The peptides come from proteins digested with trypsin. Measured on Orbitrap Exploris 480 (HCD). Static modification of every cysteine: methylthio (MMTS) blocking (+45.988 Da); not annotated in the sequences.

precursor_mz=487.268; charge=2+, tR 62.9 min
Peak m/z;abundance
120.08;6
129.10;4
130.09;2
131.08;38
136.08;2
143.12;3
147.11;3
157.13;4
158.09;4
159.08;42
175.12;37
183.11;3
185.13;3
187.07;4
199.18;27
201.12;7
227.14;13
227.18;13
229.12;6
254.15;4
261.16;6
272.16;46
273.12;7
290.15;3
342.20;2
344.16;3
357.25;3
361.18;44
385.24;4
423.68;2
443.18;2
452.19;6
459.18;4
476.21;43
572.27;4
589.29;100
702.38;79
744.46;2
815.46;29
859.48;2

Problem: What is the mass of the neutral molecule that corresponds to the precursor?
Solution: With 1.00728 as the proton mass, (m/z − 1.00728) × 2 = 972.521 Da.

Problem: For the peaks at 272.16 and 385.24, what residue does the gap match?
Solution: Gap 113.08: leucine or isoleucine (L/I), residue mass 113.08.

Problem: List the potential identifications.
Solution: SALLLDADR
Probability: 99%

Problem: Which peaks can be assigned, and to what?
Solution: y5+ at 589.29, y6+ at 702.38, b3+ at 272.16, y3+ at 361.18, y4+ at 476.21, b2+ at 159.08, a2+ at 131.08, y1+ at 175.12, y7+ at 815.46, int. LL-CO at 199.18, int. LL at 227.18, y2-NH3+ at 273.12, int. LD-CO at 201.12, int. LD at 229.12, b4+ at 385.24, y1-NH3+ at 158.09, int. AL-CO at 157.13, y5-NH3+ at 572.27, b3-H2O+ at 254.15, int. DA at 187.07, y4-NH3+ at 459.18, y2+ at 290.15, y3-NH3+ at 344.16, int. AL at 185.13, a4+ at 357.25, int. LLD at 342.20

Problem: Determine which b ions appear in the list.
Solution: b2, b3 and b4.

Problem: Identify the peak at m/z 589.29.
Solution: The signal at m/z 589.29 is annotated y5+: the last 5 residues (LDADR), charge 1+.

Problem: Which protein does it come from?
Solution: 50S ribosomal protein L31 (AXG93_167s1390, A0A176WNA1), residues 89 to 97.